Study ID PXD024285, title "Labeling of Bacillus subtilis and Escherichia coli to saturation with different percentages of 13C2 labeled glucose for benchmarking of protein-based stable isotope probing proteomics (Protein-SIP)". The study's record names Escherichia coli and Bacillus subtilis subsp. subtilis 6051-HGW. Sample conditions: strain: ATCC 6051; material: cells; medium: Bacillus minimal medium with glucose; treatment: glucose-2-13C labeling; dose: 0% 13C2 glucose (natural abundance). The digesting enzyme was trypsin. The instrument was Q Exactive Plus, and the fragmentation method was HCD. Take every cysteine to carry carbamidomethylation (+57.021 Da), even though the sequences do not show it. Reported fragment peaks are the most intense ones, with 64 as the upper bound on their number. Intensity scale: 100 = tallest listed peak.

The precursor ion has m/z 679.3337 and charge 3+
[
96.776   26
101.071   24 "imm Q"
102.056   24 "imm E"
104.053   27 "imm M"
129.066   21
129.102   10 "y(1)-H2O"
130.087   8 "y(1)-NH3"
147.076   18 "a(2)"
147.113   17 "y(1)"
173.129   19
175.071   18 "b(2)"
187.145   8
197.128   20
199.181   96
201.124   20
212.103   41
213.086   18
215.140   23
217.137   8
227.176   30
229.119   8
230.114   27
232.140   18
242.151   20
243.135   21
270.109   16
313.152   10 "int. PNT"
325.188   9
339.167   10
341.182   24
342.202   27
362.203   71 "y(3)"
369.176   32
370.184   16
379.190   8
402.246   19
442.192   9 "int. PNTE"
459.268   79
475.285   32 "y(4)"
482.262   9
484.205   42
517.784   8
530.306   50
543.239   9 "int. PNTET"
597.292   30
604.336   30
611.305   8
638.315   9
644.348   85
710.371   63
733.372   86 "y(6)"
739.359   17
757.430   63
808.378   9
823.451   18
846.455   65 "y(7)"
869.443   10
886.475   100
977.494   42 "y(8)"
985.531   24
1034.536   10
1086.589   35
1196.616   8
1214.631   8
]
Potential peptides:
* SSPNTETLTQMIEEISQK: high
Modifications: none
Formula: C84H142N22O34S
Precursor error: +0.6 ppm
Share of listed intensity explained: 27%
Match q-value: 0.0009
Protein match: UPF0435 protein YfkK (yfkK, O35019)
Location: 2-19
Taxon: Bacillus subtilis